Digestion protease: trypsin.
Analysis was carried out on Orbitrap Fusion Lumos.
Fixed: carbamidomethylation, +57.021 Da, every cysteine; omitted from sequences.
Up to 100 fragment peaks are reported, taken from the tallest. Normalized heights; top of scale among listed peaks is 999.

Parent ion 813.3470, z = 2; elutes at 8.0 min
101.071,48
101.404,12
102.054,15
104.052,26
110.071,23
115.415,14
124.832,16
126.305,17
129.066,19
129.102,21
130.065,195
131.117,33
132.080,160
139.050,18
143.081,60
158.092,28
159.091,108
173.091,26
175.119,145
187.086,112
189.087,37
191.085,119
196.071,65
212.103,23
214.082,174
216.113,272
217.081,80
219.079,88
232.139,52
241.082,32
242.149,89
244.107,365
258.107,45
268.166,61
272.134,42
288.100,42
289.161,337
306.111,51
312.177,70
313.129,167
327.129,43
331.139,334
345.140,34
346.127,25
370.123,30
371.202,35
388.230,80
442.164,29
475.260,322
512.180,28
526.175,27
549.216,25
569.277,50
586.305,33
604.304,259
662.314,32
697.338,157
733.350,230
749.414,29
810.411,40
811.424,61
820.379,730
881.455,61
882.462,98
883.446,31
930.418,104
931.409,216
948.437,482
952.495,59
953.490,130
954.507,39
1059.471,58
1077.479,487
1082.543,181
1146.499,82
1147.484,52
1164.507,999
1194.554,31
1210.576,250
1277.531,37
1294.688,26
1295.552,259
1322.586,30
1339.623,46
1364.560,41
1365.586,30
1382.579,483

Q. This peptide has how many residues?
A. Peptide length = 15 residues.

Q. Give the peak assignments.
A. 101.071 is imm Q, 102.054 is imm E, 104.052 is imm M, 158.092 is y1-NH3, 159.091 is imm W, 175.119 is y1, 189.087 is int. SE-CO, 191.085 is int. SM-CO, 216.113 is a2, 217.081 is int. SE, 219.079 is int. SM, 232.139 is y2, 244.107 is b2, 258.107 is int. EQ, 272.134 is y3-NH3, 288.100 is int. SMS-H2O, 289.161 is y3, 306.111 is int. SMS, 313.129 is b3-H2O, 327.129 is int. SEQ-H2O, 331.139 is b3, 345.140 is int. SEQ, 346.127 is int. SEE, 371.202 is y4-NH3, 388.230 is y4, 475.260 is y5, 549.216 is b5, 604.304 is y6, 733.350 is y7, 820.379 is y8, 930.418 is y9-H2O, 931.409 is y9-NH3, 948.437 is y9, 1059.471 is y10-H2O, 1077.479 is y10, 1146.499 is y11-H2O, 1147.484 is y11-NH3, 1164.507 is y11, 1277.531 is y12-H2O, 1295.552 is y12, 1382.579 is y13

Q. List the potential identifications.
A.
1) GWSMSEQSEESVGGR - 0.99

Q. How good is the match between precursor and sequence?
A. With a calculated m/z of 813.3467, the error comes to +0.4 ppm.

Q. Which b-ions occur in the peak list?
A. b2, b3 and b5.

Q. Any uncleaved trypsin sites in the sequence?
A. Zero.

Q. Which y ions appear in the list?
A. y1, y2, y3, y4, y5, y6, y7, y8, y9, y10, y11, y12 and y13.